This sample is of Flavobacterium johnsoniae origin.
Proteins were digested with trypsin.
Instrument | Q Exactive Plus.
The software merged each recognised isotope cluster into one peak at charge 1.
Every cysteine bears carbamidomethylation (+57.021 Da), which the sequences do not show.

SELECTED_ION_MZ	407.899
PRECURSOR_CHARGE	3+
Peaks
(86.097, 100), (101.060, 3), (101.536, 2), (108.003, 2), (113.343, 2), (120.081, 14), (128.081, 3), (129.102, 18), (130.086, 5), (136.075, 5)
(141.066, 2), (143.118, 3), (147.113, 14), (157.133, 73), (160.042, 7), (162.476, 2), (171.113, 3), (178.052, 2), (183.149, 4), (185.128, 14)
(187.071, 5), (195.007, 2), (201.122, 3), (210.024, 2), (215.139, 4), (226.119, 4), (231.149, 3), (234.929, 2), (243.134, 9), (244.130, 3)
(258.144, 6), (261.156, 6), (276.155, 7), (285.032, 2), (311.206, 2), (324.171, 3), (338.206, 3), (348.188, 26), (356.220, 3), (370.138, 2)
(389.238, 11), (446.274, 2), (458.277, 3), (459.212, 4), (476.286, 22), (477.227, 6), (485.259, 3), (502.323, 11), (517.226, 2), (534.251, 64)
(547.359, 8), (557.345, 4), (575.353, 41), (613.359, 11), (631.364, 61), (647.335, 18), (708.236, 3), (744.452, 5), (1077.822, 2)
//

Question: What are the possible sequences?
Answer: KSLFVLGESNK [confident]

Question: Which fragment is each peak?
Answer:
L/I immonium 86.10
F immonium 120.08
y1-H2O+ 129.10
y1-NH3+ 130.09
internal LG-CO 143.12
y1+ 147.11
internal LG 171.11
internal GE 187.07
internal SL 201.12
y2-NH3+ 244.13
y2+ 261.16
b3-H2O+ 311.21
y6++ 324.17
y3+ 348.19
b4-H2O+ 458.28
b4+ 476.29
y4+ 477.23
y5-NH3+ 517.23
y5+ 534.25
a5+ 547.36
b5-H2O+ 557.35
b5+ 575.35
y6+ 647.34

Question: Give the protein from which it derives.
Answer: Large ribosomal subunit protein uL4 (rplD, A5FMY0), residues 152 to 162.

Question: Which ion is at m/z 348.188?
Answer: Peak at m/z 348.188, assigned y3+: the last 3 residues (SNK), charge 1+.

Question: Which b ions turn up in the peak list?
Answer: b4 and b5.